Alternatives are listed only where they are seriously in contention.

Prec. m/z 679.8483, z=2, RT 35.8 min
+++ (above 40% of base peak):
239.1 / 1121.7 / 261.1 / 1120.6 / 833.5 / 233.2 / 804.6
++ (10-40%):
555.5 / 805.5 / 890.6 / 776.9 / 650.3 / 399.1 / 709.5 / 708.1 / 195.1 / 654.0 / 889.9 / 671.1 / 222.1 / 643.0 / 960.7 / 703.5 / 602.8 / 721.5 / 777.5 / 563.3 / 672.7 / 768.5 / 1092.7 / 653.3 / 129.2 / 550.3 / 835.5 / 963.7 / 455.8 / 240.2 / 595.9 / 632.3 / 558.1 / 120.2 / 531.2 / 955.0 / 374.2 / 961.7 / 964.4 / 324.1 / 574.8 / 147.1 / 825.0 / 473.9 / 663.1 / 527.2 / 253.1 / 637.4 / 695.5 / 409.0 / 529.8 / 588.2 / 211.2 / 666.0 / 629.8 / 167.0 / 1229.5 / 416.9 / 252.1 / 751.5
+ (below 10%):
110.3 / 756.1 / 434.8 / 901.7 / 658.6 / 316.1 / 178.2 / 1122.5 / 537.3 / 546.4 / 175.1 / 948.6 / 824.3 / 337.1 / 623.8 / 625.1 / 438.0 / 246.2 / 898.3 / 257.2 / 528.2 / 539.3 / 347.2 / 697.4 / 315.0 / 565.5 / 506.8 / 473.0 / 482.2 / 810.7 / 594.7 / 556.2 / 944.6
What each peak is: 147.1 -> y1+; 246.2 -> y2+; 347.2 -> y3+; 804.6 -> y7+; 960.7 -> y9+; 1120.6 -> y10+; 239.1 -> b2+; 399.1 -> b3+; 555.5 -> b5+; 751.5 -> b7+; 898.3 -> b8+; 506.8 -> b9++; 537.3 -> b5-H2O+; 211.2 -> a2+; 671.1 -> p-H2O++; 110.3 -> H immonium; 120.2 -> F immonium; 961.7 -> y9+ iso1
Peptide: THC[+57.0215]GVPVFNTVK (99%)
Modified residues: carbamidomethylation on C3
Elemental formula: C60H95N17O17S
Precursor mass error: +0.6 ppm
Matched intensity: 24%
Bonds covered: 8 of 11
Protein match: Succinate--CoA ligase [ADP-forming] subunit alpha (mtkB, A0A1S1P988)
Species: Methylorubrum extorquens
Neutral mass: 1357.682 Da
Order not fixed by the main ion series: T1-H2, G4-V5, P6-V7

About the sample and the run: Sample origin: Methylorubrum extorquens PA1. The sample: strain: PA1; material: bacterial cells. Proteins were proteolysed with trypsin. Fragmentation: HCD; instrument: Orbitrap Fusion. The fragment scans are low resolution (about ±0.5 m/z).